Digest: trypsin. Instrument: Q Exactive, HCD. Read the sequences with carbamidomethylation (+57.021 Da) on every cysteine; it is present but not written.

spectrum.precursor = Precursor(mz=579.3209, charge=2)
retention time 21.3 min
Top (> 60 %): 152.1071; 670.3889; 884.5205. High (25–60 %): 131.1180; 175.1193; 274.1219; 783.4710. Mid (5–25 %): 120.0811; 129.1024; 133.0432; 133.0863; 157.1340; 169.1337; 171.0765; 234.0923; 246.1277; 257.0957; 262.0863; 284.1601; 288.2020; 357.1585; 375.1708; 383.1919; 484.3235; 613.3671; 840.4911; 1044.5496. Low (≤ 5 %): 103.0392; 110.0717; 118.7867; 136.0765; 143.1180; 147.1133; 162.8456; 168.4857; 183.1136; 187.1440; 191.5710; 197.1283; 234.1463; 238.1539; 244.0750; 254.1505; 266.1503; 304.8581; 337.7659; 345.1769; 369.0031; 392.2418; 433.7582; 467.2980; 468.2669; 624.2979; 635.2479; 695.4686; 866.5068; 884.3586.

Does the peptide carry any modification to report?
Yes. Present: crotonylation on K7.

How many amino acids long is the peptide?
Its length is 9 residues.

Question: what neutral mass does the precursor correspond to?
By the relation M = (m/z − 1.00728) × 2, M is 1156.627 Da.

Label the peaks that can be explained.
175.1193 is y1, 288.2020 is y2, 484.3235 is y3, 613.3671 is y4, 670.3889 is y5, 783.4710 is y6, 392.2418 is y6^2+, 884.5205 is y7, 1044.5496 is y8, 274.1219 is b2, 375.1708 is b3, 467.2980 is y3-NH3, 866.5068 is y7-H2O, 433.7582 is y7-H2O^2+, 357.1585 is b3-H2O, 246.1277 is a2, 234.0923 is int(CT-CO), 244.0750 is int(CT-H2O), 262.0863 is int(CT), 383.1919 is int(GEK(+68.03)), 133.0432 is immonium C(cam)

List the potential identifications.
ICTLGEK(+68.03)LR, 0.99